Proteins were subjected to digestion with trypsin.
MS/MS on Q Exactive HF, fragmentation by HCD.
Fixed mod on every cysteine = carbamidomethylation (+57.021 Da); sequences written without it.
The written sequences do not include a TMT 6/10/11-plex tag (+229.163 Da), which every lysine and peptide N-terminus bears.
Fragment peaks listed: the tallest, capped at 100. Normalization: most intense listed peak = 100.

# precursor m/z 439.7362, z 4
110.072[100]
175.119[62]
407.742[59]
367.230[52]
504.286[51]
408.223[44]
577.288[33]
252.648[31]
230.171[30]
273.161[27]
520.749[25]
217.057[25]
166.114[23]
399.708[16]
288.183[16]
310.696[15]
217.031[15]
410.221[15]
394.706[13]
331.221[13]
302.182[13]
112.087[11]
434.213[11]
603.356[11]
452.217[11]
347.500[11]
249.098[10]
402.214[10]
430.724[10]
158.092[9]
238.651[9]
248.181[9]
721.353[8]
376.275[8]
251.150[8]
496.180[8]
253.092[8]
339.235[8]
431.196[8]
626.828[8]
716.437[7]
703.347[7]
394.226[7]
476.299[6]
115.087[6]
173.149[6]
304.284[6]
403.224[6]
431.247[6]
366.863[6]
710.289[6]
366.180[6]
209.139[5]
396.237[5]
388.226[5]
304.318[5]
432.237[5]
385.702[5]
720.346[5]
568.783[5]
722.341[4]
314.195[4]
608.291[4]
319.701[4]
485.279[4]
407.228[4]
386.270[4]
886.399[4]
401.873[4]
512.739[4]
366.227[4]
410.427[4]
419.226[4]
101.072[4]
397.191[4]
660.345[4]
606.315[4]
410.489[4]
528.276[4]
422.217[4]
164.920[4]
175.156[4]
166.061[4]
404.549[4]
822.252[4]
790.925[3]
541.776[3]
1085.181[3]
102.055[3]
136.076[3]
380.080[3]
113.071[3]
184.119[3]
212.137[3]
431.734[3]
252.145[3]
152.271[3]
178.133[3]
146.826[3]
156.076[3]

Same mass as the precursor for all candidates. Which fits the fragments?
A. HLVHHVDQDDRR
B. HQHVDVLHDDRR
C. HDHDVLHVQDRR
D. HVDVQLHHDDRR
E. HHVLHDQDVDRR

HHVLHDQDVDRR, choice E.

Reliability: 0.99
Assigned peaks: 110.07 = immonium H, 175.12 = y1, 367.23 = b1, 504.29 = b2, 577.29 = y9^2, 252.65 = b2^2, 230.17 = tag ion, 273.16 = y4^2, 520.75 = y8^2, 166.11 = y2^2, 394.71 = y6^2, 331.22 = y2, 302.18 = b3^2, 112.09 = immonium R-NH3, 603.36 = b3, 452.22 = y7^2, 347.50 = y8^3, 158.09 = y1-NH3, 251.15 = int(LH), 496.18 = int(HDQD), 253.09 = int(HD), 339.24 = a1, 626.83 = y10^2, 716.44 = b4, 476.30 = a2, 366.18 = int(LHD), 385.70 = y6-H2O^2, 568.78 = y9-NH3^2, 314.20 = y2-NH3, 886.40 = y7-NH3, 101.07 = immonium Q, 660.35 = y5, 606.32 = b8^2, 404.55 = b8^3, 184.12 = b1^2